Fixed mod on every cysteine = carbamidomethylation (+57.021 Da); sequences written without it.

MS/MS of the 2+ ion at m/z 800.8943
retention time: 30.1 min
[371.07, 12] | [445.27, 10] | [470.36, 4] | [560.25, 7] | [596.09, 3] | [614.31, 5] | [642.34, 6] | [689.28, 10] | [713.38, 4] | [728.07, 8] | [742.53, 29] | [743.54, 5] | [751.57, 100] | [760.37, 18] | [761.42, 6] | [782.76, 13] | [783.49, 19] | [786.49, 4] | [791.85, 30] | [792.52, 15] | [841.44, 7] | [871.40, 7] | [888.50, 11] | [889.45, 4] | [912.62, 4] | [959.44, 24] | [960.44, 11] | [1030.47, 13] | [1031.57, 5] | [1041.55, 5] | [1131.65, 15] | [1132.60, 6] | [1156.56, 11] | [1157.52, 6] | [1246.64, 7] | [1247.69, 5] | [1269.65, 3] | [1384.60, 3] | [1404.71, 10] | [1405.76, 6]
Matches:
  VPGTDTAAQAEDLNAK	firm, 99%
Formula: C66H109N19O27
Cleavages seen: 12 of 15
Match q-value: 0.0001
Measured neutral mass: 1599.774 Da
Order not shown by the fragments: G3-T4, N14-K16
Peaks accounted for:
* 445.27 = y4
* 470.36 = b5
* 560.25 = y5
* 614.31 = a7
* 642.34 = b7
* 689.28 = y6
* 713.38 = b8
* 742.53 = y15-H2O^2 or y7-H2O
* 751.57 = y15^2
* 760.37 = y7
* 761.42 = y7 isotope
* 791.85 = p-H2O^2
* 841.44 = b9
* 871.40 = y8-NH3
* 888.50 = y8
* 889.45 = y8 isotope
* 912.62 = b10
* 959.44 = y9
* 960.44 = y9 isotope
* 1030.47 = y10
* 1031.57 = y10 isotope
* 1041.55 = b11
* 1131.65 = y11
* 1132.60 = y11 isotope
* 1156.56 = b12
* 1157.52 = b12 isotope
* 1246.64 = y12
* 1247.69 = y12 isotope
* 1269.65 = b13
* 1404.71 = y14
* 1405.76 = y14 isotope

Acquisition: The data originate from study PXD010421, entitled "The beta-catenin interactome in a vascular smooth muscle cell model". The analysed material came from Rattus norvegicus. Experimental condition: strain: A10 (ATCC CRL-1476); material: aortic vascular smooth muscle cells; medium: high glucose DMEM with 10% fetal bovine serum; treatment: anti-beta-catenin antibody pull-down; extract: immunoprecipitate eluate. Proteins were cut into peptides with trypsin. The instrument was LTQ Orbitrap Elite, and the fragmentation method was CID. Fragment tolerance: 0.5 m/z.